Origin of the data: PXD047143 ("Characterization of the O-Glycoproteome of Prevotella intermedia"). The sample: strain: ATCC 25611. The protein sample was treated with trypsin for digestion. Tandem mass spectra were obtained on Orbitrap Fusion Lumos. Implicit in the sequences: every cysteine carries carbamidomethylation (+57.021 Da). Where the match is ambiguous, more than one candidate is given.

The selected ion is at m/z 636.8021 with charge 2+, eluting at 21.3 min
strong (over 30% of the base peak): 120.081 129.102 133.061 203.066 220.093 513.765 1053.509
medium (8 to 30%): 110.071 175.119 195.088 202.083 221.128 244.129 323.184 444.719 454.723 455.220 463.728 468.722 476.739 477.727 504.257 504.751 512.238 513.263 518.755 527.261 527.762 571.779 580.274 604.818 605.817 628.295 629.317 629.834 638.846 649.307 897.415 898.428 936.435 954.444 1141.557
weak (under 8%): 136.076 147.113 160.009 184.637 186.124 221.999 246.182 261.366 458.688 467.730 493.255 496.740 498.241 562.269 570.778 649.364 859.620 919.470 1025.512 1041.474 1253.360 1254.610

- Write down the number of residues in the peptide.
  The peptide has 12 residues.

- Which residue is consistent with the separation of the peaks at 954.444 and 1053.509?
  Delta = 99.065; match: valine (V) (residue mass 99.068).

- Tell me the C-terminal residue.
  Asparagine (N)

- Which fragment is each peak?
  220.09 is y2+; 133.06 is y1+; 203.07 is y2-NH3+; 1053.51 is b10+; 120.08 is Imm-F; 954.44 is b9+; 110.07 is Imm-H; 195.09 is b2+; 323.18 is b3+; 468.72 is b9-H2O++; 628.30 is prec-NH3++; 477.73 is b9++; 244.13 is internal-GVS; 936.44 is b9-H2O+; 897.42 is b8+; 527.26 is b10++; 649.31 is b6+; 202.08 is y2-H2O+; 570.78 is b11++; 1025.51 is a10+; 562.27 is b11-NH3++; 186.12 is internal-GK

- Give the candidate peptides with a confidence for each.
  HGKPNDTFGVSN
How sure: 99%

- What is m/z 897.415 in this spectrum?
  m/z 897.415 is due to b8+, that is, the first 8 residues (HGKPNDTF), charge 1+.

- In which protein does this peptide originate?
  Peptidyl-prolyl cis-trans isomerase (CUC04_07045, A0A2G9IHU6), residues 244 to 255 (other genes whose proteins hold it: 13).